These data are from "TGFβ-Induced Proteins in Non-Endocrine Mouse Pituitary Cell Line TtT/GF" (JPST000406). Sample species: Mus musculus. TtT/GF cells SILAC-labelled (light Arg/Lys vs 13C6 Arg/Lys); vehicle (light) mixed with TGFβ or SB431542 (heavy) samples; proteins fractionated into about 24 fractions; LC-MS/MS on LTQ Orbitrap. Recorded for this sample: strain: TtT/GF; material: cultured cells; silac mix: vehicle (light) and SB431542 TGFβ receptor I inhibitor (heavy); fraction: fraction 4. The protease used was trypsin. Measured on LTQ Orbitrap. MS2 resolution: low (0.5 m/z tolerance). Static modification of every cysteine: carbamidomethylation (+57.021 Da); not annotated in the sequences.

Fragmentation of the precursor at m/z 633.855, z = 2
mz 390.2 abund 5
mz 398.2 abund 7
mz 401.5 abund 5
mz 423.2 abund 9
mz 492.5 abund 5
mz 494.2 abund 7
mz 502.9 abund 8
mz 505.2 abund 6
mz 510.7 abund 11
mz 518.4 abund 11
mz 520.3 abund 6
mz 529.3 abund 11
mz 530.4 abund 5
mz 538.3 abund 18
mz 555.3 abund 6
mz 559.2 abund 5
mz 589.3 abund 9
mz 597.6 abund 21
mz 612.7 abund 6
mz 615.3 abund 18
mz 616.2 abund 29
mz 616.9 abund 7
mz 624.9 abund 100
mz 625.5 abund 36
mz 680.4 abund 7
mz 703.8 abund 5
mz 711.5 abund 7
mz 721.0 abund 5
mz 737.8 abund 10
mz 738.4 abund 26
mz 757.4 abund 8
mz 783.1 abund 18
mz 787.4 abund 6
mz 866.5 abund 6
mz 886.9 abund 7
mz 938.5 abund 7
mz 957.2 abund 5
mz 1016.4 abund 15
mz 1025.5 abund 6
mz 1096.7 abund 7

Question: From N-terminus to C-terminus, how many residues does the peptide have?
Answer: 12 residues.

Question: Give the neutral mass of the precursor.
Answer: In daltons, 1265.695, from (m/z − 1.00728) × 2.

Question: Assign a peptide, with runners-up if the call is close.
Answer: IGASSLLSDIER[Label:13C(6)] (very strong, 99%)

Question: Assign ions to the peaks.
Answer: 423.2: y3 | 538.3: y4 | 738.4: y6 | 938.5: y8 | 1025.5: y9 | 1096.7: y10 | 529.3: b6 | 520.3: y4-H2O | 398.2: b5-H2O | 711.5: b8-H2O | 624.9: precursor-H2O^2+ | 530.4: b6 isotope

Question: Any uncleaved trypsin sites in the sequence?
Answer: None.